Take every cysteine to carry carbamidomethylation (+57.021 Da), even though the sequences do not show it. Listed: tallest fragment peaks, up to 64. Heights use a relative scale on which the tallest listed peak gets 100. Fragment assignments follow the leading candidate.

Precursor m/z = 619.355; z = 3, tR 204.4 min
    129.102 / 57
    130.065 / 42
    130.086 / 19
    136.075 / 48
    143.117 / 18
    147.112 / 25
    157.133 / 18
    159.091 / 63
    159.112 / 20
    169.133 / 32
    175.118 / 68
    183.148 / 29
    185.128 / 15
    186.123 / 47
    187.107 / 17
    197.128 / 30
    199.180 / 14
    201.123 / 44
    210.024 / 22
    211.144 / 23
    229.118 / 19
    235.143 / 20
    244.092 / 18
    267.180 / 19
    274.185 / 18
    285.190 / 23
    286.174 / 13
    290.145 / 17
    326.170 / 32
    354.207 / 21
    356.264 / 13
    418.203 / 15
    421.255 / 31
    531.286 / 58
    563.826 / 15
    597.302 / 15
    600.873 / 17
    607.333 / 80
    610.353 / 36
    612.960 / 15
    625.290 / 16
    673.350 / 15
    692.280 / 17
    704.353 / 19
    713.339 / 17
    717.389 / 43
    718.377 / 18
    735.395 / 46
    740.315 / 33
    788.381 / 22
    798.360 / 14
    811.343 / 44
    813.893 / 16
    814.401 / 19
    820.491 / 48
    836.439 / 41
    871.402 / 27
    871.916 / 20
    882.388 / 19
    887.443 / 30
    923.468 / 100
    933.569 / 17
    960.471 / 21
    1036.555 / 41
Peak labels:
m/z 175.118: y1 +R
m/z 274.185: y2 +V
m/z 421.255: y3 +F
m/z 607.333: y4 +W
m/z 735.395: y5 +Q
m/z 836.439: y6 +T
m/z 923.468: y7 +S
m/z 1036.555: y8 +L
m/z 186.123: b2 +GK
m/z 285.190: b3 +V
m/z 610.353: b6 +PVE
m/z 354.207: b7 2+ +P
m/z 820.491: b8 +L
m/z 933.569: b9 +L
m/z 267.180: b3-H2O
m/z 326.170: PVE internal
m/z 159.091: immonium W
Top candidate: GKVPVEPLLSTQWFVR (99%)
Elemental formula: C88H138N22O22
Theoretical neutral mass: 1855.0356 Da
Explained intensity: 40%
Backbone bonds with an ion: 12 of 15
Order not shown by the fragments: G1-K2, P4-E6

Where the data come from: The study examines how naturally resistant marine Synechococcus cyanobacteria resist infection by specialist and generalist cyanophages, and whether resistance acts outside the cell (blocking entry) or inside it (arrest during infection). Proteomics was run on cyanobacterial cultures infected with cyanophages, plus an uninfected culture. Sample conditions: organism: Synechococcus; treatment: cyanophage infection. The digesting enzyme was trypsin. Data were collected with HCD fragmentation on Q Exactive.